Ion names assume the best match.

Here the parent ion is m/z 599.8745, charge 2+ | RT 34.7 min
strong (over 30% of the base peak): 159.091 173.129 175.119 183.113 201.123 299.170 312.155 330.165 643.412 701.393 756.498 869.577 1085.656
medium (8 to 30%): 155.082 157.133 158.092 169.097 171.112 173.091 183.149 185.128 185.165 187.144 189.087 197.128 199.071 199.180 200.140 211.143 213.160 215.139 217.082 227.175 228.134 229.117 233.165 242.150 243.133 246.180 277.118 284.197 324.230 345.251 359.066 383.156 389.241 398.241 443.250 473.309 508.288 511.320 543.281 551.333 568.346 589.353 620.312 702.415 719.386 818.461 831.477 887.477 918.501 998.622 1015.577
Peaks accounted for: y2 +VK = 246.180, y3 +V = 345.251, y4 +Q = 473.309, y6 +GI = 643.412, y7 +L = 756.498, y8 +L = 869.577, y9 +E = 998.622, y10 +S = 1085.656, b2 +LS = 201.123, b3 +E = 330.165, b4 +L = 443.250, b2-H2O = 183.113, b3-H2O = 312.155, a2 = 173.129, internal LG = 171.112, internal SE-CO = 189.087, internal SE-H2O = 199.071, internal LL-CO = 199.180, internal QV-CO = 200.140, internal EL-CO = 215.139, internal SE = 217.082, internal LL = 227.175, internal QV = 228.134, internal IQ = 242.150, internal EL = 243.133, internal LLG = 284.197, internal GIQ = 299.170, internal GIQV = 398.241
Ranked matches:
#1 LSELLGIQVVK	very strong
Modified residues: none
Monoisotopic mass: 1197.7333 Da
Explained intensity: 58%
Bond coverage: 8 of 10
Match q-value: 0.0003
Order not shown by the fragments: G6-I7, V10-K11

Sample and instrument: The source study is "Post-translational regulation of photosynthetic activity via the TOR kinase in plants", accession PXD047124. Source organism: Nicotiana benthamiana. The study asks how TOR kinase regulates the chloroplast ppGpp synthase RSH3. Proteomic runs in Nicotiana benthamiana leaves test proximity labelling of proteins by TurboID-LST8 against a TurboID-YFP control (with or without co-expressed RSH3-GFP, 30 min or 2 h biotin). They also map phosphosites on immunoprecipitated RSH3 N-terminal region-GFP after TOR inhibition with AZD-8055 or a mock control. Sample conditions: material: leaf; treatment: biotin labelling; time: 30 min; extract: streptavidin enrichment of biotinylated proteins. Protease for the digest: trypsin. The mass spectrometer used was Q Exactive, with HCD as the fragmentation method.